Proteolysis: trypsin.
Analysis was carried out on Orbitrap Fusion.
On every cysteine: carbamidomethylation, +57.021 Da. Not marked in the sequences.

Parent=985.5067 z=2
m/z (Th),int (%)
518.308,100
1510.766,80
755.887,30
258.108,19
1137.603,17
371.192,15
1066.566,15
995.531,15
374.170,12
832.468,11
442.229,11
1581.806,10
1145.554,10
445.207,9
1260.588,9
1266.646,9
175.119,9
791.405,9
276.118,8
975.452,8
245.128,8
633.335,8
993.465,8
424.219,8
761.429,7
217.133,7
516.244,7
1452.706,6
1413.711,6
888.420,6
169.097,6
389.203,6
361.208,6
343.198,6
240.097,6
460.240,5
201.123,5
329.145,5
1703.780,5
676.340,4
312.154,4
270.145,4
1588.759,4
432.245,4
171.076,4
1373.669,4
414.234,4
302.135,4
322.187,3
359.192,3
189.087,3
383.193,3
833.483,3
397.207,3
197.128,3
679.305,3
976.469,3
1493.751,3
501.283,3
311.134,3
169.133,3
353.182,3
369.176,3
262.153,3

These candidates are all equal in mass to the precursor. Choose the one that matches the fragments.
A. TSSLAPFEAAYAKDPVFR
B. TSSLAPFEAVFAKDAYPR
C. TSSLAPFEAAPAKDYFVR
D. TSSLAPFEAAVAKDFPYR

TSSLAPFEAAYAKDPVFR (A).

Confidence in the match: 99%
Labelled peaks: 175.119 = y1 +R, 322.187 = y2 +F, 518.308 = y4 +PV, 633.335 = y5 +D, 761.429 = y6 +K, 832.468 = y7 +A, 995.531 = y8 +Y, 1066.566 = y9 +A, 1137.603 = y10 +A, 1266.646 = y11 +E, 1413.711 = y12 +F, 1510.766 = y13 +P, 755.887 = y13(2+), 1581.806 = y14 +A, 791.405 = y14(2+), 189.087 = b2 +TS, 276.118 = b3 +S, 389.203 = b4 +L, 460.240 = b5 +A, 1452.706 = b14, 501.283 = y4-17, 1493.751 = y13-17, 171.076 = b2-18, 258.108 = b3-18, 371.192 = b4-18, 442.229 = b5-18, 361.208 = a4, 432.245 = a5, 169.133 = internal PV-28, 197.128 = internal PV, 201.123 = internal SL, 217.133 = internal PF-28, 245.128 = internal PF, 312.154 = internal DPV, 359.192 = internal SSLA, 374.170 = internal PFE, 445.207 = internal APFE, 516.244 = internal PFEAA, 679.305 = internal PFEAAY
Probable co-eluting peptide: APVDGGTIDGLSPDEWVSR (2+), giving 169.097 = b2, 262.153 = y2, 383.193 = b4, 676.340 = y5, 888.420 = y7, 975.452 = y8, 1145.554 = y10, 1260.588 = y11, 1373.669 = y12, 1588.759 = y15, 1703.780 = y16